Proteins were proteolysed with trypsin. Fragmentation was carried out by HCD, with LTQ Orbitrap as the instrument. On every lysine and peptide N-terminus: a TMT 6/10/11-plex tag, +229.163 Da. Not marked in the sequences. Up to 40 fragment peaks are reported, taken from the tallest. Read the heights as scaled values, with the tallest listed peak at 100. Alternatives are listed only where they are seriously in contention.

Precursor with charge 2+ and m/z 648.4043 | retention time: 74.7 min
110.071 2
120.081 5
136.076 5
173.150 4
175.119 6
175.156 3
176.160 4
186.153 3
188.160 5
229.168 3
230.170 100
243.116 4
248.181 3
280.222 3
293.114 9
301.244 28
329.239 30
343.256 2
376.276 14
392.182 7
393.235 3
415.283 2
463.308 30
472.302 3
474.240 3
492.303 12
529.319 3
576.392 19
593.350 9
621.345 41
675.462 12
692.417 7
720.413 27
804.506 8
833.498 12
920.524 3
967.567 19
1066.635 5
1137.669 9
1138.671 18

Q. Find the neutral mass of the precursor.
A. Taking the proton mass 1.00728 off the m/z and then multiplying by 2 gives 1294.794 Da.

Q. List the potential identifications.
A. VYEVISK
ID confidence: 0.99

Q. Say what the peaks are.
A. tag ion = 230.170, b3 = 621.345, b1 = 329.239, y2 = 463.308, a1 = 301.244, b4 = 720.413, y6 = 967.567, y3 = 576.392, y1 = 376.276, y4 = 675.462, b2 = 492.303, b5 = 833.498, internal YE = 293.114, a3 = 593.350, y5 = 804.506, internal YEV = 392.182, a4 = 692.417, Imm-Y = 136.076, b6 = 920.524

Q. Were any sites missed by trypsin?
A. Missed cleavages: none.

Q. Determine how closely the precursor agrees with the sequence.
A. Calc. m/z 648.4024, error +2.9 ppm.

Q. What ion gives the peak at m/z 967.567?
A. m/z 967.567 is labelled y6, which refers to the last 6 residues (YEVISK), charge 1+.

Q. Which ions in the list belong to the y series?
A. y1, y2, y3, y4, y5 and y6.